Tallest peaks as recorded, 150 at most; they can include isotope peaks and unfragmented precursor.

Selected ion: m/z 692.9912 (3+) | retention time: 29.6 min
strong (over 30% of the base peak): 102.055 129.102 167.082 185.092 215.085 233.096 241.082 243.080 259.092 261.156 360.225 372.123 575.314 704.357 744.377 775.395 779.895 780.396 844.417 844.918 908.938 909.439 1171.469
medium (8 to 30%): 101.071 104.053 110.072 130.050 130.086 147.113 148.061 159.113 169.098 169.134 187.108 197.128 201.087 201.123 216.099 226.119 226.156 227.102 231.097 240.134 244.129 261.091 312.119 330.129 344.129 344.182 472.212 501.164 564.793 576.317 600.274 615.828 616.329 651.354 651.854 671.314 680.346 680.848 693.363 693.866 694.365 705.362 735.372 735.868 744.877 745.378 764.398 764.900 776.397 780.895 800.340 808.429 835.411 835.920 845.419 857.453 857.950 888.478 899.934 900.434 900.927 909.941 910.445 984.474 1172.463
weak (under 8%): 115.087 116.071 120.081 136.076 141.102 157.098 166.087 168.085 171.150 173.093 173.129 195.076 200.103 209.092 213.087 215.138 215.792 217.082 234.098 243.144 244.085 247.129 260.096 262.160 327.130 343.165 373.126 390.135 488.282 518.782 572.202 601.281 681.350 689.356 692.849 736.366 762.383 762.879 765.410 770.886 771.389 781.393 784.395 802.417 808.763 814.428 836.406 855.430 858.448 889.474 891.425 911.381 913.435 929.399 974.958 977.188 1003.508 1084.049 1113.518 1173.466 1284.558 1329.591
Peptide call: EMEEAQERADIAESQVNK
Assignment confidence: firm
Mods: none | Chemical formula: C83H137N25O35S | Error: +4.2 ppm | Bonds covered: 15 of 17 | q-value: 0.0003 | Order not fixed by the main ion series: E1-M2, R8-A9
Fragment matches:
y1-H2O+	129.102
a2+	233.096
a1+	102.055
y2+	261.156
y14++	779.895
y16++ isotope	909.439
y16++	908.938
b2-H2O+	243.080
y15++	844.417
EE internal	259.092
y14++ isotope	780.396
y7+	775.395
y13++	744.377
y15++ isotope	844.918
y5+	575.314
EE-H2O internal	241.082
b3-H2O+	372.123
y3+	360.225
y6+	704.357
b10-H2O+	1171.469
b2+	261.091
y12++	680.346
y1+	147.113
y16++ 2nd isotope	909.941
y13++ isotope	744.877
y15++ 2nd isotope	845.419
y14++ 2nd isotope	780.895
y7+ isotope	776.397
b4-H2O+	501.164
y12++ isotope	680.848
y2-NH3+	244.129
imm(Q)	101.071
y13-NH3++	735.868
y8+	888.478
EA internal	201.087
SQ internal	216.099
y11++	615.828
y16-H2O++ isotope	900.434
y16-H2O++	899.934
b10-H2O+ isotope	1172.463
ERAD internal	472.212
EEA-H2O internal	312.119
y15-H2O++	835.411
y5+ isotope	576.317
imm(M)	104.053
EEA internal	330.129
y13++ 2nd isotope	745.378
y6+ isotope	705.362
y1-NH3+	130.086
y16++ 3rd isotope	910.445
EE-CO internal	231.097
y11++ isotope	616.329
y13-H2O++	735.372
a2+ isotope	234.098
y12++ 2nd isotope	681.350
y13-NH3++ isotope	736.366
y14-NH3++	771.389
AQ internal	200.103
y8+ isotope	889.474
y14++ 3rd isotope	781.393
EA-CO internal	173.093
b3-H2O+ isotope	373.126
y2-H2O+	243.144
b3+	390.135
y2+ isotope	262.160
b10-H2O+ 2nd isotope	1173.466
y9+	1003.508
y14-H2O++	770.886
ES internal	217.082
b2-H2O+ isotope	244.085
b5-H2O+	572.202
y4+	488.282
b11-H2O+	1284.558
EE internal isotope	260.096

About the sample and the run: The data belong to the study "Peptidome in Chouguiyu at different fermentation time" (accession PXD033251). The biological material was derived from Siniperca chuatsi. The study profiles the peptidome of Chouguiyu, a traditional fermented mandarin fish, after 0, 4 and 8 days of fermentation, with three samples per time point. It aims to identify ACE inhibitory peptides, their precursor proteins, and the microbes whose proteases may form them. Recorded for this sample: material: fermented fish (Chouguiyu); treatment: spontaneous fermentation; time: 8 days fermentation; extract: peptide extract (0.01 M HCl, ethanol deproteinised). The workflow contained no protease digestion step. Acquisition: HCD on Q Exactive HF.